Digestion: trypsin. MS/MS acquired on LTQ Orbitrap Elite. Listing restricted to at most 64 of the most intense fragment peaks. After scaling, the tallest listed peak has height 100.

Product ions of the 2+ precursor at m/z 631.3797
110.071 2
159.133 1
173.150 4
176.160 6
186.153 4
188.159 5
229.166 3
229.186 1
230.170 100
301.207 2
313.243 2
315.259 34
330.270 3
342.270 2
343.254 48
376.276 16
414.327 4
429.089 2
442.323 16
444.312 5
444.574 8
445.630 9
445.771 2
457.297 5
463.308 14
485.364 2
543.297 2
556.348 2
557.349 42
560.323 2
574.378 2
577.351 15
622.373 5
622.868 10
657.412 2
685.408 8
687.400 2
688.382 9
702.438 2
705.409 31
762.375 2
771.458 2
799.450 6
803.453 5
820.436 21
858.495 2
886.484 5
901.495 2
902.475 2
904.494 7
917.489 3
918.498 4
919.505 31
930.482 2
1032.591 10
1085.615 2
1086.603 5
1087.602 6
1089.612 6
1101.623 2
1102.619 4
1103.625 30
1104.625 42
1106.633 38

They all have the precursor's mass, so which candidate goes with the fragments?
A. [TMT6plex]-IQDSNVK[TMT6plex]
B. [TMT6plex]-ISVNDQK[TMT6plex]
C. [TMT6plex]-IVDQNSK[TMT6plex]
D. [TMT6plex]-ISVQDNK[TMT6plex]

Answer: C

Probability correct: 0.99
Fragment annotation: 376.276 -> y1, 463.308 -> y2, 577.351 -> y3, 705.409 -> y4, 820.436 -> y5, 919.505 -> y6, 343.254 -> b1, 442.323 -> b2, 557.349 -> b3, 685.408 -> b4, 799.450 -> b5, 886.484 -> b6, 560.323 -> y3-NH3, 687.400 -> y4-H2O, 688.382 -> y4-NH3, 901.495 -> y6-H2O, 902.475 -> y6-NH3, 315.259 -> a1, 414.327 -> a2, 657.412 -> a4, 771.458 -> a5, 622.373 -> precursor-H2O 2+, 622.868 -> precursor-NH3 2+, 230.170 -> intact tag